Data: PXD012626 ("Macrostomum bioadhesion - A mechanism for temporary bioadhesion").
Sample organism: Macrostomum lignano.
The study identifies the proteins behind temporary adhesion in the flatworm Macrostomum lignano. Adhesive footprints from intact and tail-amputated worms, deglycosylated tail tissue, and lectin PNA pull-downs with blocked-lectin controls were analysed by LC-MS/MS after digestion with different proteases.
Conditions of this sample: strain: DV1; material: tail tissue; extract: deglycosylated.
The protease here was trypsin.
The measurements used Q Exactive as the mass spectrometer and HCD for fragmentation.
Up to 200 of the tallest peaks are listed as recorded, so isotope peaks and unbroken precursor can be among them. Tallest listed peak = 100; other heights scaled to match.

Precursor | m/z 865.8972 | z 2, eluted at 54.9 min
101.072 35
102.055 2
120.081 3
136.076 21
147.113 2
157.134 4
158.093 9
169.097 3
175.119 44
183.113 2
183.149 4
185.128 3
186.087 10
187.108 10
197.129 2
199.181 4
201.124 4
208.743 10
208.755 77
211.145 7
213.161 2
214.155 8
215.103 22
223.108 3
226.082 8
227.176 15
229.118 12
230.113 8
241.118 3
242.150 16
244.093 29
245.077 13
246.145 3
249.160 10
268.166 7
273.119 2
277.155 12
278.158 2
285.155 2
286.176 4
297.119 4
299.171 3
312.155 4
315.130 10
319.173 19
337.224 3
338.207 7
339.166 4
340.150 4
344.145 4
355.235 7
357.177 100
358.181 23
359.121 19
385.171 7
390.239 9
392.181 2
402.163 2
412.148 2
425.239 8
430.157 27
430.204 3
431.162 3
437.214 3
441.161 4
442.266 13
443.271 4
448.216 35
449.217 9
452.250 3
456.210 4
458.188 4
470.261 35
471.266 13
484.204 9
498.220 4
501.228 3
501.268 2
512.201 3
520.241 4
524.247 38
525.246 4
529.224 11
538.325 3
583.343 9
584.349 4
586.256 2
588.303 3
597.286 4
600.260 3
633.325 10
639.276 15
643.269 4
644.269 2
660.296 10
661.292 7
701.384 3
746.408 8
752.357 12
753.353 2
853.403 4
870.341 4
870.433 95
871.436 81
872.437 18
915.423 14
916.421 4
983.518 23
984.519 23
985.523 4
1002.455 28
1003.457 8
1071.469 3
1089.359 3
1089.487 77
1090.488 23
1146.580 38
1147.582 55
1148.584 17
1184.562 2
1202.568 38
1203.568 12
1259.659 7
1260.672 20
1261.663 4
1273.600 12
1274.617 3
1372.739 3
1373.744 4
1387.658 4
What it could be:
  VDENALSSYIDSFDR [very high]
Modified residues: none | Elemental formula: C74H111N19O29 | Organism: Macrostomum lignano | Observed mass: 1729.780 Da | Order not fixed by the main ion series: V1-D2, F13-D14
Fragment annotation: y(1) (175.119), y(3) (437.214), y(4) (524.247), y(5) (639.276), y(6) (752.357), y(7) (915.423), y(8) (1002.455), y(9) (1089.487), y(10) (1202.568), y(11) (1273.600), y(12) (1387.658), b(2) (215.103), b(3) (344.145), b(4) (458.188), b(5) (529.224), y(1)-NH3 (158.093), y(2)-NH3 (273.119), y(9)-H2O (1071.469), y(10)-H2O (1184.562), b(4)-NH3 (441.161), b(5)-NH3 (512.201), a(2) (187.108), a(5) (501.228), int. ENA-H2O (297.119), int. NAL (299.171), int. ENA (315.130), int. DEN (359.121), int. YID (392.181), int. DENA (430.157), imm. E (102.055), imm. F (120.081), imm. Y (136.076), int. DENA M+1 (431.162), y(4) M+1 (525.246), y(7) M+1 (916.421), y(8) M+1 (1003.457), y(9) M+1 (1090.488), y(10) M+1 (1203.568)
Likely interfering peptide: LDQLIYIPLPDEGSR, 2+, precursor 864.96. Ions: b(2) (229.118), y(3) (319.173), b(3) (357.177), y(4) (448.216), b(4) (470.261), b(5) (583.343), y(6) (660.296), b(6) (746.408), y(8) (870.433), y(9) (983.518), y(10) (1146.580), y(11) (1259.659), y(12) (1372.739)